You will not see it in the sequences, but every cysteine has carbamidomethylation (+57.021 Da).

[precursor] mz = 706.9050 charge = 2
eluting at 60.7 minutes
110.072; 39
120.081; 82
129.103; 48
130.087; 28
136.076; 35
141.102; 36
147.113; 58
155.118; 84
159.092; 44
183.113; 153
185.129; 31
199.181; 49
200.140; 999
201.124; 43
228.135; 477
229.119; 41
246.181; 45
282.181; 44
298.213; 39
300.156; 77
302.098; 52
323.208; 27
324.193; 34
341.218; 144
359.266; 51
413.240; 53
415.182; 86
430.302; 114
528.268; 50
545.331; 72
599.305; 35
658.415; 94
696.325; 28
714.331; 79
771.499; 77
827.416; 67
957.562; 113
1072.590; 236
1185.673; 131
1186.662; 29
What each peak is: {"y(1)+": 147.113, "y(2)+": 246.181, "y(3)+": 359.266, "y(4)+": 430.302, "y(5)+": 545.331, "y(6)+": 658.415, "y(7)+": 771.499, "y(9)+": 957.562, "y(10)+": 1072.590, "y(11)+": 1185.673, "b(2)+": 228.135, "b(3)+": 341.218, "y(1)-H2O+": 129.103, "y(1)-NH3+": 130.087, "b(3)-H2O+": 323.208, "b(3)-NH3+": 324.193, "a(2)+": 200.140, "internal AL": 185.129, "internal ID-CO": 201.124, "internal ID": 229.119, "internal GEI": 300.156, "internal DGE": 302.098, "internal GEIL": 413.240, "internal IDGE": 415.182}
Suggested sequence: NLIDGEILDALVK
Probability correct: 99%
Molecular formula: C63H109N15O21
Calculated mass: 1411.7922 Da
Cleavages seen: 10 of 12
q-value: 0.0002
Measured neutral mass: 1411.795 Da
Residues whose order the peaks leave open: N1-L2, G5-E6

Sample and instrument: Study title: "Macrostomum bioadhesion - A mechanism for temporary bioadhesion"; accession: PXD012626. The sample was prepared from Macrostomum lignano. Experimental condition: strain: DV1; material: tail tissue; extract: deglycosylated. The protein sample was treated with trypsin for digestion. The measurements used Q Exactive as the mass spectrometer and HCD for fragmentation.